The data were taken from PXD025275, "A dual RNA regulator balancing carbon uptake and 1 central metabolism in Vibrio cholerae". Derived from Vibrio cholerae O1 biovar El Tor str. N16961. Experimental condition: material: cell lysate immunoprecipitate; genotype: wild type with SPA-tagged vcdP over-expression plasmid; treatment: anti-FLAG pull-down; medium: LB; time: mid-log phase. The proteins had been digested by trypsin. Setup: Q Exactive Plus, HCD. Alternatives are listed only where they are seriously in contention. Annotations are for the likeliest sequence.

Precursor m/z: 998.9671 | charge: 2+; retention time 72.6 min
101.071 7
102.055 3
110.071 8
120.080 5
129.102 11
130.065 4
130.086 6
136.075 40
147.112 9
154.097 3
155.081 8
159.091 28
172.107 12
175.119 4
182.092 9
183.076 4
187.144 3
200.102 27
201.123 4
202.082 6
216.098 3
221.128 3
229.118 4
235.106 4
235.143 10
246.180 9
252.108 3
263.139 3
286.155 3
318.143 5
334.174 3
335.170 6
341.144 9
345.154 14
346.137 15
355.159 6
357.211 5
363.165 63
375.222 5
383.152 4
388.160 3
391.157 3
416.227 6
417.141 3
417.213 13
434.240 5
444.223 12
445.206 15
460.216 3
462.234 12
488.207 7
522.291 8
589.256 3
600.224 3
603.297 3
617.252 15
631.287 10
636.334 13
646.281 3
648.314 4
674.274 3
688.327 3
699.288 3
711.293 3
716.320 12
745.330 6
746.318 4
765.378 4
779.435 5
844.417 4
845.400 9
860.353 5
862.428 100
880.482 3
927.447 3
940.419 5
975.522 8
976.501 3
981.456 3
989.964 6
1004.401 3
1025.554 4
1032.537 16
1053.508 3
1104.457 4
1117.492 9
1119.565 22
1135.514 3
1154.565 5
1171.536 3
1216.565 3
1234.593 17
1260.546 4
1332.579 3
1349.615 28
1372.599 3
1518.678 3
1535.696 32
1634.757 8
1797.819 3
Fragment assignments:
101.071 a1
102.055 imm. E
120.080 imm. F
129.102 y1-H2O
130.086 y1-NH3
136.075 imm. Y
147.112 y1
159.091 imm. W
172.107 a2
182.092 b2-H2O
183.076 b2-NH3
200.102 b2
201.123 int(EV-CO)
229.118 int(EV)
235.106 int(AY)
235.143 int(YV-CO)
246.180 y2
263.139 int(YV)
286.155 int(VW)
334.174 int(AYV)
335.170 a3
341.144 int(PEN)
345.154 b3-H2O
346.137 b3-NH3
357.211 y3-H2O
363.165 b3
375.222 y3
391.157 int(ENF)
417.141 int(WDD)
434.240 a4
444.223 b4-H2O
445.206 b4-NH3
462.234 b4
522.291 y4
617.252 int(PENFE)
631.287 b5-NH3
636.334 y5
648.314 b5
716.320 int(PENFEV)
745.330 b6-H2O
746.318 b6-NH3
765.378 y6
844.417 y7-H2O
845.400 y7-NH3
860.353 b7-H2O
862.428 y7
989.964 prec-H2O^2
1004.401 b9-H2O
1032.537 y9
1117.492 b10-H2O
1119.565 y10
1234.593 y11
1332.579 y12-NH3
1349.615 y12
1518.678 y13-NH3
1535.696 y13
1634.757 y14
1797.819 y15
Proposed peptide: QAYVWDDSGLPENFEVK, probability 99%
Theoretical neutral mass: 1995.9214 Da | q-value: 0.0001 | Protein: Elongation factor G 2 (fusA2, Q9KPM5) | Position in protein: 179-195 | Order not fixed by the main ion series: Q1-A2, G9-L10